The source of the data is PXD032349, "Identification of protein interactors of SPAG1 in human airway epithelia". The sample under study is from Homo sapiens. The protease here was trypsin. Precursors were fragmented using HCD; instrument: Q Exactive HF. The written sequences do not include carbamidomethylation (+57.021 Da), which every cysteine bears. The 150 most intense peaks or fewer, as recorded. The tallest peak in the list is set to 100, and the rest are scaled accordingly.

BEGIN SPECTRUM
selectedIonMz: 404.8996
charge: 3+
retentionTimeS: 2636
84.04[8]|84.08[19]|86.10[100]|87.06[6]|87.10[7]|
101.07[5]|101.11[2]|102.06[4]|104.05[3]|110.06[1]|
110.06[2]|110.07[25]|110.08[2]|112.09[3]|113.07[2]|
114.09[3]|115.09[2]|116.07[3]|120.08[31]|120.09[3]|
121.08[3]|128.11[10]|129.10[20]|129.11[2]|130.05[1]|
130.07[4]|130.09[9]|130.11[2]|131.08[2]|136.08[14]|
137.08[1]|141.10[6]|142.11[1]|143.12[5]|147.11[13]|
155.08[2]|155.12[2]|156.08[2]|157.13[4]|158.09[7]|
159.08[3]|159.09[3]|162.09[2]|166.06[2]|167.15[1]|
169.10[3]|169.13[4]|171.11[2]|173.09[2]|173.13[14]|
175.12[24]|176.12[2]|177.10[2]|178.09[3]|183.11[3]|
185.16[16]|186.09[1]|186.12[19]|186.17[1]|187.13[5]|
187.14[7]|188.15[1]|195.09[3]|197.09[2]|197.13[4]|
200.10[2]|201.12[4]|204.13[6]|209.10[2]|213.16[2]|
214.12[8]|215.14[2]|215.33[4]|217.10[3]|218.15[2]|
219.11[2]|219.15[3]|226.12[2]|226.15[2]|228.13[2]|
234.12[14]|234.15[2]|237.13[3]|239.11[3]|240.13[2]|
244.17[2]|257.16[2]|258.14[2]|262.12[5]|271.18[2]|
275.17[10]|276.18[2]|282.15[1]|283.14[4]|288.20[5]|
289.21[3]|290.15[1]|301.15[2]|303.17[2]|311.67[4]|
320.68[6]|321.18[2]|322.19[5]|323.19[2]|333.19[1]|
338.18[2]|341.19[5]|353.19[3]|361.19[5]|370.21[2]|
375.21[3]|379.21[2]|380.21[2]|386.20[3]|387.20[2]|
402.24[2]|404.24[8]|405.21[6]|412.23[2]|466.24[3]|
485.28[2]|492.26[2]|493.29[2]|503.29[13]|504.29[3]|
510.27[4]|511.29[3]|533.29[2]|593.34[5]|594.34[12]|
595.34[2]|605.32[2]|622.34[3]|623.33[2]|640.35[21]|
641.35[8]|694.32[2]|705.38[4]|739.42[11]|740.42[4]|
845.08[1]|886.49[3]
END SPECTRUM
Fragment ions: 175.12 = y1; 288.20 = y2; 402.24 = y3; 503.29 = y4; 640.35 = y5; 320.68 = y5²⁺; 739.42 = y6; 370.21 = y6²⁺; 886.49 = y7; 213.16 = b2; 158.09 = y1-NH3; 271.18 = y2-NH3; 485.28 = y4-H2O; 622.34 = y5-H2O; 623.33 = y5-NH3; 311.67 = y5-H2O²⁺; 492.26 = y8-NH3²⁺; 185.16 = a2; 186.12 = VN-CO internal; 214.12 = VN internal; 228.13 = NL internal; 234.12 = NF-CO internal; 237.13 = VH internal; 239.11 = HT internal; 262.12 = NF internal; 338.18 = VHT internal; 361.19 = VNF internal; 466.24 = HTNL internal; 86.10 = immonium L/I; 87.06 = immonium N; 110.07 = immonium H; 112.09 = immonium R-NH3; 120.08 = immonium F; 129.11 = immonium R; 87.10 = immonium L/I+i; 121.08 = immonium F+i; 176.12 = y1+i; 186.17 = a2+i; 187.13 = VN-CO internal+i; 321.18 = y5²⁺+i; 504.29 = y4+i; 641.35 = y5+i; 740.42 = y6+i
Peptide: IVNFVHTNLR
Confidence: 0.99
Modifications: none | Chemical formula: C55H89N17O14 | Calculated mass: 1211.6775 Da | Protein: Large ribosomal subunit protein uL4 (RPL4, P36578) | Taxon: Homo sapiens | Specificity: one end was not made by the enzyme | Order not shown by the fragments: I1-V2